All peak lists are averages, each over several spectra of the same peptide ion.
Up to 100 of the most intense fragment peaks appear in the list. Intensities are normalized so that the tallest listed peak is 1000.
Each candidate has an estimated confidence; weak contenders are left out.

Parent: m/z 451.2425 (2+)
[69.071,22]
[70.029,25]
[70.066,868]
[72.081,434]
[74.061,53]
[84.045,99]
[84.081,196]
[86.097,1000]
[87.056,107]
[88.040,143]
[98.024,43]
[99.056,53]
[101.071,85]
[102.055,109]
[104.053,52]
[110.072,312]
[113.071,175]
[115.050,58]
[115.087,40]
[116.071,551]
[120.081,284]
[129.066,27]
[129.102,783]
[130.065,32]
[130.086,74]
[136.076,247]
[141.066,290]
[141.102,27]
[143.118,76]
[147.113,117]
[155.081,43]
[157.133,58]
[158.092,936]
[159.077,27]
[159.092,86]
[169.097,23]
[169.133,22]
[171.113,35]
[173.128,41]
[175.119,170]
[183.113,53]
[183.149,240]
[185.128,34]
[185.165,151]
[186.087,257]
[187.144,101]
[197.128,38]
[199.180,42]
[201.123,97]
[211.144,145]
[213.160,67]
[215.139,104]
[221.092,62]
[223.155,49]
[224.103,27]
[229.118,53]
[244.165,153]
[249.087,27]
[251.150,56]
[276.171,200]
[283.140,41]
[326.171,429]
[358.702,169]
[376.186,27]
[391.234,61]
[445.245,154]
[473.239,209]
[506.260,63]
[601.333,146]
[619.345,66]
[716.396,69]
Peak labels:
- 70.066: immonium P
- 84.081: immonium K-NH3
- 86.097: immonium L/I
- 87.056: a1
- 88.040: immonium D
- 116.071: y1
- 120.081: immonium F
- 141.102: int. AP-CO
- 158.092: a2
- 169.097: int. AP
- 183.149: int. PL-CO
- 186.087: b2
- 201.123: int. LD-CO
- 211.144: int. PL
- 229.118: int. LD
- 244.165: y2
- 276.171: int. FK
- 283.140: b3
- 326.171: int. PLD
- 358.702: y6++
- 376.186: int. LDF
- 391.234: y3
- 473.239: int. PLDF
- 506.260: y4
- 601.333: y5-H2O
- 619.345: y5
- 716.396: y6
Plausible peptides:
- NAPLDFKP, probability 0.99
Monoisotopic mass: 900.4705 Da | Intensity explained: 58% | Bond coverage: 6 of 7 | Protein match: Tol-Pal system protein TolA (tolA, P19934) | Position in protein: 414-421 | Protein's organism: Escherichia coli | Order taken from the database: N1-A2

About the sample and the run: Taxon: Escherichia coli. Fragmentation type: HCD.